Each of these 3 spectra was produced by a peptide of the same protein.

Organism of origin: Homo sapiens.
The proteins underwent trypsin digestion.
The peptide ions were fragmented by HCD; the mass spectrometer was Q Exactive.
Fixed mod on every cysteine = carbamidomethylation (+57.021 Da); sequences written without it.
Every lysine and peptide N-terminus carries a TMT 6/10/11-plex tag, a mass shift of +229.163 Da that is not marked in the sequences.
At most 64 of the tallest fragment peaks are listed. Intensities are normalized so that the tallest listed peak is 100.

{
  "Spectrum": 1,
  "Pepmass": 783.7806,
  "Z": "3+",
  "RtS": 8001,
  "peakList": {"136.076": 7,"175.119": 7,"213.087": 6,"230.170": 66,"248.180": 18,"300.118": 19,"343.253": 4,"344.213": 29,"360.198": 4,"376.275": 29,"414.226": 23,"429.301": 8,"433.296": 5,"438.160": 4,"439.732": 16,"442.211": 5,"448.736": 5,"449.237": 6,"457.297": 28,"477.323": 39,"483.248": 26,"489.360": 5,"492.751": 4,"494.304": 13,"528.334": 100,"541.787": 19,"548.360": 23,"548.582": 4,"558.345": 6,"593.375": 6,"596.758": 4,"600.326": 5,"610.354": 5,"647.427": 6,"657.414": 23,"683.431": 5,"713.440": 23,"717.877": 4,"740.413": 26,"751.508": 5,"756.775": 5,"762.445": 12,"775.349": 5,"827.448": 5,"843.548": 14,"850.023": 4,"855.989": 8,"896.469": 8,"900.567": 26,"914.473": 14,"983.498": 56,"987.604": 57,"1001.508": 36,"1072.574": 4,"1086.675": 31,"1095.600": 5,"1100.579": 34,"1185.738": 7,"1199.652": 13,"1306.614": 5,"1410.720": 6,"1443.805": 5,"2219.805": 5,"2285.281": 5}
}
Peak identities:
internal PD: 213.087
tag ion: 230.170
internal PDS: 300.118
b1: 344.213
internal LM[+15.9949]V: 360.198
y1: 376.275
a2: 429.301
b2: 457.297
y2: 477.323
b3: 528.334
y3: 548.360
y4: 647.427
b5: 740.413
parent-CH4SO^3: 762.445
b6: 827.448
y6-CH4SO: 843.548
b7-H2O: 896.469
y7-CH4SO: 900.567
b7: 914.473
b8-H2O: 983.498
y8-CH4SO: 987.604
b8: 1001.508
y9-CH4SO: 1086.675
b9: 1100.579
y10-CH4SO: 1185.738
b10: 1199.652
Match: NLAPDSSSVVVSGLM[+15.9949]VATK, 90%

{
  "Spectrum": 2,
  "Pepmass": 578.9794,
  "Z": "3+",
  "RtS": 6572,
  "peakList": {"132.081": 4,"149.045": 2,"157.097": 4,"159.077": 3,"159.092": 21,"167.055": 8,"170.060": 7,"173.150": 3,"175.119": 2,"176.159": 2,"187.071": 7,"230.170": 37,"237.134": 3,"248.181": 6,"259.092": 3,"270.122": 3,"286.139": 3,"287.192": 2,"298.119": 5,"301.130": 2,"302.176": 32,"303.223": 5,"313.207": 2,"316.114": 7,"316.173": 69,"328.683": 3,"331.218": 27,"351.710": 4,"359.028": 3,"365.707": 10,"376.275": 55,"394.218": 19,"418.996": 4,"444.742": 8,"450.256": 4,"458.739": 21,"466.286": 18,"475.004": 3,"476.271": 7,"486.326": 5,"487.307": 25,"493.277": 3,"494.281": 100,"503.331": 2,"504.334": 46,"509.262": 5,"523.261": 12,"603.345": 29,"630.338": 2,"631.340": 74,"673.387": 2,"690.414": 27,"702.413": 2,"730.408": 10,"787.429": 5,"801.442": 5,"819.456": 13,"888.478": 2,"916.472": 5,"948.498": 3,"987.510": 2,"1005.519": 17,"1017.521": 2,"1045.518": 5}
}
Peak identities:
internal VG: 157.097
internal GE-CO: 159.077
imm(W): 159.092
internal GE: 187.071
tag ion: 230.170
internal HV: 237.134
internal EQ[+0.9840]: 259.092
internal VGE: 286.139
internal YH: 301.130
a1: 303.223
internal GEQ[+0.9840]: 316.114
b3^2: 316.173
b1: 331.218
b4^2: 365.707
y1: 376.275
b5^2: 394.218
b6^2: 458.739
a2: 466.286
b2-H2O: 476.271
y2-H2O: 486.326
y2-NH3: 487.307
b2: 494.281
y2: 504.334
b7^2: 523.261
a3: 603.345
b3: 631.340
y3-NH3: 673.387
y3: 690.414
a4: 702.413
b4: 730.408
b5: 787.429
y4-H2O: 801.442
y4: 819.456
a6: 888.478
b6: 916.472
y5: 948.498
y6-H2O: 987.510
y6: 1005.519
a7: 1017.521
b7: 1045.518
Match: TYHVGEQ[+0.9840]WQK, 99%

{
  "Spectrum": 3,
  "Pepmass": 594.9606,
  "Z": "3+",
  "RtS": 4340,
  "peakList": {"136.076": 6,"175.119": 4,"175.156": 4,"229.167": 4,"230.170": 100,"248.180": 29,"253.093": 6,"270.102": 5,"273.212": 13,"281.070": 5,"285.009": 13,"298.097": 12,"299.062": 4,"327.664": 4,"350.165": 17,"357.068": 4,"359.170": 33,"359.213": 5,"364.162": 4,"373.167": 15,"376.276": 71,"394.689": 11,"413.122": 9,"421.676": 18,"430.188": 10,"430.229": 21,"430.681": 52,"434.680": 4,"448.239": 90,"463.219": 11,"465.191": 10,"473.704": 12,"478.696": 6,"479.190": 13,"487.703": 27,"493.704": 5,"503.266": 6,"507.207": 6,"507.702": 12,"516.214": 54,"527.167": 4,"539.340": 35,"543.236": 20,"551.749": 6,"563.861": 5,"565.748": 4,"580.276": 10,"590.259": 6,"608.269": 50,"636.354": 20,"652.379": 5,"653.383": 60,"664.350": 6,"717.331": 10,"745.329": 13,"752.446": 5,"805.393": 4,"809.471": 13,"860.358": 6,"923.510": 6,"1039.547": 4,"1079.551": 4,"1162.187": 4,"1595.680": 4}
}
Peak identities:
imm(Y): 136.076
tag ion: 230.170
internal HD: 253.093
internal CH-CO: 270.102
internal CH: 298.097
b3-H2O^2: 364.162
b3^2: 373.167
y1: 376.276
internal CHD: 413.122
b4-H2O^2: 421.676
b4^2: 430.681
b1: 448.239
b5-H2O^2: 478.696
b5-NH3^2: 479.190
b5^2: 487.703
b6-H2O^2: 507.207
b6-NH3^2: 507.702
b6^2: 516.214
internal CHDN: 527.167
y2: 539.340
b7^2: 565.748
a2: 580.276
b2-H2O: 590.259
b2: 608.269
y3-NH3: 636.354
y3: 653.383
a3: 717.331
b3: 745.329
y4: 752.446
y5: 809.471
b4: 860.358
y6: 923.510
Match: W[+31.9898]CHDNGVNYK, 90%

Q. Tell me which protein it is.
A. Fibronectin (FN1, P02751).